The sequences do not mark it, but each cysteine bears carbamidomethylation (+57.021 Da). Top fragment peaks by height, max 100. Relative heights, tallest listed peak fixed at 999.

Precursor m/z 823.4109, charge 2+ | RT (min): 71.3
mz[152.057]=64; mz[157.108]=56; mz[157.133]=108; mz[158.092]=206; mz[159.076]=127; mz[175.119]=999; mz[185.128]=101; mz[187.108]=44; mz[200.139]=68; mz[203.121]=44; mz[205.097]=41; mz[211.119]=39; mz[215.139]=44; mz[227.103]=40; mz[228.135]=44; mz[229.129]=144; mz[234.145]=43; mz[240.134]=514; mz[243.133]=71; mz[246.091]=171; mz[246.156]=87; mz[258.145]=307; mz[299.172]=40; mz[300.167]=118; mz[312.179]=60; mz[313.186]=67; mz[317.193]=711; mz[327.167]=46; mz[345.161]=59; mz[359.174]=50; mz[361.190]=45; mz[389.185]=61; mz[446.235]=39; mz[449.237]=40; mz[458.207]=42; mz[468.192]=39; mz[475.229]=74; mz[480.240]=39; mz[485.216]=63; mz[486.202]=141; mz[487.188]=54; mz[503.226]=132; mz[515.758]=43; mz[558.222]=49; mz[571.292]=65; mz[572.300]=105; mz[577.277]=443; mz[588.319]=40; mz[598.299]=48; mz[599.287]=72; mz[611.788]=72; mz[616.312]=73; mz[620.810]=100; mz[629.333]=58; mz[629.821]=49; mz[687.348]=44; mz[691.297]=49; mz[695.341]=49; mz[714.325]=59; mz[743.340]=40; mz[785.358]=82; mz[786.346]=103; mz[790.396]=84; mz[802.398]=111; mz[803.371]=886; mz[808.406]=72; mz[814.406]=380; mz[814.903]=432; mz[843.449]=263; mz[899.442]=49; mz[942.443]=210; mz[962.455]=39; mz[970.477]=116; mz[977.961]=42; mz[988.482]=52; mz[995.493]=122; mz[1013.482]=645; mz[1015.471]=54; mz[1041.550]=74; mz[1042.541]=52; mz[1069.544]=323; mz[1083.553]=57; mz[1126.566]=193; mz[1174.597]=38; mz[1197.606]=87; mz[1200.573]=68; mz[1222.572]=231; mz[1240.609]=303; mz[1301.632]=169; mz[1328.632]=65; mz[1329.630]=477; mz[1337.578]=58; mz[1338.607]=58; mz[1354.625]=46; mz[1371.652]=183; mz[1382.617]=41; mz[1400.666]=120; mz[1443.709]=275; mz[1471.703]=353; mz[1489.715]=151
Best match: ASVMNIARPEMEAAR - very strong
Modifications: none
Monoisotopic mass: 1644.8076 Da
Fragment ions:
175.12: y1
246.16: y2
317.19: y3
446.24: y4
577.28: y5
803.37: y7
480.24: y8^2
515.76: y9^2
572.30: y10^2
159.08: b2
258.15: b3
389.19: b4
503.23: b5
616.31: b6
687.35: b7
843.45: b8
1069.54: b10
1329.63: b12
1400.67: b13
1471.70: b14
157.11: y1-H2O
158.09: y1-NH3
229.13: y2-NH3
300.17: y3-NH3
785.36: y7-H2O
786.35: y7-NH3
942.44: y8-NH3
1013.48: y9-NH3
1126.57: y10-NH3
1240.61: y11-NH3
620.81: y11-NH3^2
1371.65: y12-NH3
240.13: b3-H2O
485.22: b5-H2O
486.20: b5-NH3
598.30: b6-H2O
599.29: b6-NH3
361.19: a4
475.23: a5
588.32: a6
1041.55: a10
1301.63: a12
1443.71: a14
814.41: precursor-H2O^2
814.90: precursor-NH3^2
157.13: internal IA-CO
185.13: internal IA
187.11: internal SV
200.14: internal NI-CO
227.10: internal PE
228.14: internal NI
246.09: internal MN
299.17: internal NIA
345.16: internal VMN
359.17: internal MNI
487.19: internal PEME
558.22: internal PEMEA

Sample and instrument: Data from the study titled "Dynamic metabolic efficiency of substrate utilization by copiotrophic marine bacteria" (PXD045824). The study covers Alteromonas macleodii and Ruegeria pomeroyi DSS-3. Sample conditions: strain: DSS-3; material: cells; medium: glucose + acetate. The proteins had been digested by trypsin. The experiment used Orbitrap Fusion as its mass spectrometer.